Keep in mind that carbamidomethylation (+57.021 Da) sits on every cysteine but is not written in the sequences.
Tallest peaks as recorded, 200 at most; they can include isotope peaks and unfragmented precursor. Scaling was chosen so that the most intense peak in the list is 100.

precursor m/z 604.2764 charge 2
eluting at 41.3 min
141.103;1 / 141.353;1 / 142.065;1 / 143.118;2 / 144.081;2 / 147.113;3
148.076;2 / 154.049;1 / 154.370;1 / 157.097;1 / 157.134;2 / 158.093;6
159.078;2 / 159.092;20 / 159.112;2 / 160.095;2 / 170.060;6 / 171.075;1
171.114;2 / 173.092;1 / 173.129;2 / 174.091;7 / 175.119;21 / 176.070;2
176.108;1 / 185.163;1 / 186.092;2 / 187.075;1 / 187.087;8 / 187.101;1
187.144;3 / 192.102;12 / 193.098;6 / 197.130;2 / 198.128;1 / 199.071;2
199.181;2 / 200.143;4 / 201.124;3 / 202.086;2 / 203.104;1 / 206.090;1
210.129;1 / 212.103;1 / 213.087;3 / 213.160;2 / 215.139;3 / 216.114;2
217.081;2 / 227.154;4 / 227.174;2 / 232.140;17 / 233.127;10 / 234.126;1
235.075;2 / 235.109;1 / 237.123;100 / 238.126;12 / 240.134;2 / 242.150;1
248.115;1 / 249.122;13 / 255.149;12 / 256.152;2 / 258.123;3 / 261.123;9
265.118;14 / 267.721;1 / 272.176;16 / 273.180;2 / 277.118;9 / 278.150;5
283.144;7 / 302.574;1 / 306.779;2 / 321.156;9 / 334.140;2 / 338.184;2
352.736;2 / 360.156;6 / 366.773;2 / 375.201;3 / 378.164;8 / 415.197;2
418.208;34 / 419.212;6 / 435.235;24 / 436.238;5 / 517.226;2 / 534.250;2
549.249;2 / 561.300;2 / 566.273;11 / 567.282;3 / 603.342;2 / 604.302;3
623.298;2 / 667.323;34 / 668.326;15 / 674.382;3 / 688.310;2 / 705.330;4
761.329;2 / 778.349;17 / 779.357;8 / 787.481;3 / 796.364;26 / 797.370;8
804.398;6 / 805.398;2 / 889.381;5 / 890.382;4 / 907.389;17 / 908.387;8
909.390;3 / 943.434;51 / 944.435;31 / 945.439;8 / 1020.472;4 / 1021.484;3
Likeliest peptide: TYFETMPYR
Reliability: very strong
Mods: none; Explained intensity: 62%; Cleavages seen: 7 of 8; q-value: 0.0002; From protein: Serine hydroxymethyltransferase (MMYC01_205731, A0A175W0X3); Position in protein: 157-165; Measured neutral mass: 1206.538 Da; Order not shown by the fragments: T1-Y2
Peaks accounted for: 158.093 [y1-NH3], 175.119 [y1], 233.127 [PY-CO internal], 237.123 [a2], 238.126 [a2 M+1], 249.122 [FE-CO internal], 261.123 [PY internal], 265.118 [b2], 277.118 [FE internal], 321.156 [y2-NH3], 338.184 [y2], 360.156 [FET-H2O internal], 378.164 [FET internal], 418.208 [y3-NH3], 419.212 [y3-NH3 M+1], 435.235 [y3], 436.238 [y3 M+1], 549.249 [y4-NH3], 566.273 [y4], 567.282 [y4 M+1], 667.323 [y5], 668.326 [y5 M+1], 778.349 [y6-H2O], 779.357 [y6-H2O M+1], 796.364 [y6], 797.370 [y6 M+1], 943.434 [y7], 944.435 [y7 M+1], 945.439 [y7 M+2]

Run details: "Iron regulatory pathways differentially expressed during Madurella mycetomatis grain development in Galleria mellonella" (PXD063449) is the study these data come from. Sample source (organism): Madurella mycetomatis. Experimental condition: strain: MM55; material: mycelia; treatment: iron limitation; time: 7 days; medium: iron-deplete yeast nitrogen base with glucose and glutamine, pH 6.5; extract: SDS lysate, FASP tryptic digest. The protein sample was treated with trypsin for digestion. Mass spectrometer: Q Exactive. Fragmentation method: HCD.